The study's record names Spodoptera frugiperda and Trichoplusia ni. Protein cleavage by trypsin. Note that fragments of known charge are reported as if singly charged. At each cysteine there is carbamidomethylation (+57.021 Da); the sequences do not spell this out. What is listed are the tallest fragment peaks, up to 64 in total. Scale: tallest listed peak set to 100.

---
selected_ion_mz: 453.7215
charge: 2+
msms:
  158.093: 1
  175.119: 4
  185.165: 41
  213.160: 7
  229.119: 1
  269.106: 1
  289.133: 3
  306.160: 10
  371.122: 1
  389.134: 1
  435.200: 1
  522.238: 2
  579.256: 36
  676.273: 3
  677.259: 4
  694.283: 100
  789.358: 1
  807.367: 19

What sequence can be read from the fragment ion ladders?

Given a precursor m/z of 453.7215 and a charge of 2+, the neutral mass equals 905.428 Da.

Here is the y series, read from the C-terminus and starting from water plus a proton (19.018):
y1 175.119: +156.101 = R
y2 306.160: +131.041 = M
y3 435.200: +129.040 = E
y4 522.238: +87.038 = S
y5 579.256: +57.018 = G
y6 694.283: +115.027 = D
y7 807.367: +113.084 = L/I
Intact peptide (MH+) less the final y ion: 99.07 = V

Answer: the peptide is VIDGSEMR, with calculated mass 905.428 Da. Note that the steps do not separate L from I.

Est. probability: 99%
Peak assignments:
158.093: y1-NH3+
175.119: y1+
185.165: a2+
213.160: b2+
229.119: int(ID)
289.133: y2-NH3+
306.160: y2+
435.200: y3+
522.238: y4+
579.256: y5+
676.273: y6-H2O+
677.259: y6-NH3+
694.283: y6+
789.358: y7-H2O+
807.367: y7+